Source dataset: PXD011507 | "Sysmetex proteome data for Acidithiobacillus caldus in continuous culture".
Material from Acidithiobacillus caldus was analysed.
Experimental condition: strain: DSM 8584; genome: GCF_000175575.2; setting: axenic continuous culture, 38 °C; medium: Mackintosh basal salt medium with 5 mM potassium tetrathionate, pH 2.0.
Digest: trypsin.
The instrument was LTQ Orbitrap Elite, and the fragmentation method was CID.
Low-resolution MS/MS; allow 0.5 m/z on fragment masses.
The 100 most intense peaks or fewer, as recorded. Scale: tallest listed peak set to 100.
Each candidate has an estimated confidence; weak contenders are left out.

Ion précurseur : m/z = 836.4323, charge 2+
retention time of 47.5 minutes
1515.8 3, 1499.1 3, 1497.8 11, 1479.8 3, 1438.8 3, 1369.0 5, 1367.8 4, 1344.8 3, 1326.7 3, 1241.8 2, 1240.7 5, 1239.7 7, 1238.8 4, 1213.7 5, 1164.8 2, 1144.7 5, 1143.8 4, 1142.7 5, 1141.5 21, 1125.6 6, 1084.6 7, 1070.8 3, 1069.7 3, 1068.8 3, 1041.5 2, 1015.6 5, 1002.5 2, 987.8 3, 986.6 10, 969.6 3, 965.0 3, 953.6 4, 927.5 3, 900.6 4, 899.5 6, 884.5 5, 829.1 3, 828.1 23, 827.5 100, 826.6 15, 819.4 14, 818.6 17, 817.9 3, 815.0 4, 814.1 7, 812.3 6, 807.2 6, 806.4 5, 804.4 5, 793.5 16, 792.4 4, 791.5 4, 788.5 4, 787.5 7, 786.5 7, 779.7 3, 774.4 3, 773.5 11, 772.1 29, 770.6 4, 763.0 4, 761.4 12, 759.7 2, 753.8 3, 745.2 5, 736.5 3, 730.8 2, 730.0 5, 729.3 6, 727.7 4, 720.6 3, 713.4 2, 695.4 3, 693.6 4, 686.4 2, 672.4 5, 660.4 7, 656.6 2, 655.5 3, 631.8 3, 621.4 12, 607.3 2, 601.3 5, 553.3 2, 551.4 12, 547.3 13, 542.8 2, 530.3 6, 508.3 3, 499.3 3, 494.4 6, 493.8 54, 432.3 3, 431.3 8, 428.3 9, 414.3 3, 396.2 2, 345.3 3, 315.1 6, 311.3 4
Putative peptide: EAQLEDGRIIGWER
Probability: 99%
Modified residues: none; Molecular formula: C72H114N22O24; Calculated monoisotopic mass: 1670.8376 Da; Mass error: +7.4 ppm; Intensity explained: 43%; Observed mass: 1670.850 Da
Assignments:
b3-H2O 311.3
a4 414.3
y8++ 493.8
y4-NH3 530.3
y4 547.3
y9++ 551.4
b5-H2O 553.3
y5 660.4
b6 686.4
y13++ 772.1
y6 773.5
y6 iso1 774.4
parent-H2O++ 827.5
b8 899.5
b8 iso1 900.6
y8-NH3 969.6
y8 986.6
y8 iso1 987.8
y9-NH3 1084.6
b10 1125.6
y10-NH3 1213.7
y11-NH3 1326.7
b13-H2O 1479.8
b13 1497.8